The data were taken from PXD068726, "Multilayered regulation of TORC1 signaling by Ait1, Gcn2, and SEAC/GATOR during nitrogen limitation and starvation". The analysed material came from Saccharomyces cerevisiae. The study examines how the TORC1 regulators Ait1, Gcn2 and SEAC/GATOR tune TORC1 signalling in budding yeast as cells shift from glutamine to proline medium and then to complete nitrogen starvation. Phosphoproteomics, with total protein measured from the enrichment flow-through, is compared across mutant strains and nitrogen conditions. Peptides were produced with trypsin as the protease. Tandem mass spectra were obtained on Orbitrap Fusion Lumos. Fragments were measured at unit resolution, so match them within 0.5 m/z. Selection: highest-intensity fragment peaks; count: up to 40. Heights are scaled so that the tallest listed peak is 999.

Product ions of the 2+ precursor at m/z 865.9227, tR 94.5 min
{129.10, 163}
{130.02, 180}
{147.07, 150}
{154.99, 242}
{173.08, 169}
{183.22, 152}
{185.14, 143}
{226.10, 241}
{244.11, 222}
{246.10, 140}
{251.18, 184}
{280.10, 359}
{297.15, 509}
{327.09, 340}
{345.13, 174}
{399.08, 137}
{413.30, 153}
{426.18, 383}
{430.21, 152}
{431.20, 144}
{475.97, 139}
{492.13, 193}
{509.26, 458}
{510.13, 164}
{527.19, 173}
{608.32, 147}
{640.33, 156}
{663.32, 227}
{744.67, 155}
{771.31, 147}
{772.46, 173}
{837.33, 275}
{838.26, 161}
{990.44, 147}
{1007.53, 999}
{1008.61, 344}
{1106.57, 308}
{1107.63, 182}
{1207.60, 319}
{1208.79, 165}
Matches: {"S[Phospho]INETVGLSSTTNTVK": "very strong"}
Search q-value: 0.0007
Protein match: m7GpppN-mRNA hydrolase (DCP2, P53550)
Protein positions: 682-697
Residues whose order the peaks leave open: S1-E4, T11-T14
Ions assigned: 147.07 (y1), 246.10 (y2), 663.32 (y6), 837.33 (y8), 475.97 (y9^2), 1007.53 (y10), 1106.57 (y11), 1207.60 (y12), 129.10 (y1-H2O), 130.02 (y1-NH3), 990.44 (y10-NH3), 183.22 (b2-H3PO4), 297.15 (b3-H3PO4), 426.18 (b4-H3PO4), 527.19 (b5-H3PO4), 838.26 (y8+i), 1008.61 (y10+i), 1107.63 (y11+i), 1208.79 (y12+i)